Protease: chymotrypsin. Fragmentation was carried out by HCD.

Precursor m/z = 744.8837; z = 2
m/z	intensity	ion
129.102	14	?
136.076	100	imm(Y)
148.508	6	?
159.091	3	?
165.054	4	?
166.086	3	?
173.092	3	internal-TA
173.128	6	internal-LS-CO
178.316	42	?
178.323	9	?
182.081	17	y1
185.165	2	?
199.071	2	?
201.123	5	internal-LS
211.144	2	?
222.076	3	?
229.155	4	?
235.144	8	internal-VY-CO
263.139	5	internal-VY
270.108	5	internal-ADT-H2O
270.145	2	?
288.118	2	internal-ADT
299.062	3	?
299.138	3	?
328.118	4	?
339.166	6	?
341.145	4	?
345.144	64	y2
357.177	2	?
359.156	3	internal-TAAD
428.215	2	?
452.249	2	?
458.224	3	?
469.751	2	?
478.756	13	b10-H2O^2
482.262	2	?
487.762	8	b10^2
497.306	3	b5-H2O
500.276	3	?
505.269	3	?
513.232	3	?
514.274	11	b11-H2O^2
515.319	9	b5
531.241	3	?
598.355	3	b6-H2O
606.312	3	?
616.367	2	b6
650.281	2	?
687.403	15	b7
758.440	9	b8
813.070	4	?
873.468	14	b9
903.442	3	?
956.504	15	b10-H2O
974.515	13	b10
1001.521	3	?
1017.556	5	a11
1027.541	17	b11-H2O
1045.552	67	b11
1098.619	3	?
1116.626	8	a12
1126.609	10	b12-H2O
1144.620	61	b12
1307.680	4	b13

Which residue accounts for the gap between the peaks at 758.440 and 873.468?
The two peaks differ by 115.028; this matches aspartate (D), residue mass 115.027.

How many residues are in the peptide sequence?
14 residues.

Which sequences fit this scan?
KLSSVTAADTAVYY
Reliability: 99%
Could also be: none